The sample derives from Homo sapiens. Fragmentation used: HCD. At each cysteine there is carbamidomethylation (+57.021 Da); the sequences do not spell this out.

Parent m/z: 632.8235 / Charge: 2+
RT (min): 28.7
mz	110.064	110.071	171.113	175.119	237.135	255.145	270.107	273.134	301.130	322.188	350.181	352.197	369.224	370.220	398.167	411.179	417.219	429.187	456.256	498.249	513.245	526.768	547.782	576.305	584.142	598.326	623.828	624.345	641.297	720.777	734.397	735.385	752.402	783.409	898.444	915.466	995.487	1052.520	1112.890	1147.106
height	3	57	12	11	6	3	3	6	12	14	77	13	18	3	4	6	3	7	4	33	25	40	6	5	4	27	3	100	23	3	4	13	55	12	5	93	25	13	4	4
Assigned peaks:
m/z 175.119: y1
m/z 369.224: y3
m/z 456.256: y4
m/z 624.345: y6
m/z 752.402: y7
m/z 915.466: y8
m/z 1052.520: y9
m/z 526.768: y9 2+
m/z 576.305: y10 2+
m/z 350.181: b3
m/z 513.245: b4
m/z 641.297: b5
m/z 255.145: y2-NH3
m/z 352.197: y3-NH3
m/z 734.397: y7-H2O
m/z 735.385: y7-NH3
m/z 898.444: y8-NH3
m/z 322.188: a3
m/z 237.135: internal VH
m/z 273.134: internal HY-CO
m/z 301.130: internal HY
m/z 429.187: internal HYQ
m/z 110.071: imm(H)
ID: [Acetyl]-AVHYQPASPPR (very high, 99%)
PTMs: acetylation on the N-terminus; Chemical formula: C57H85N17O16; Cleavages seen: 8 of 10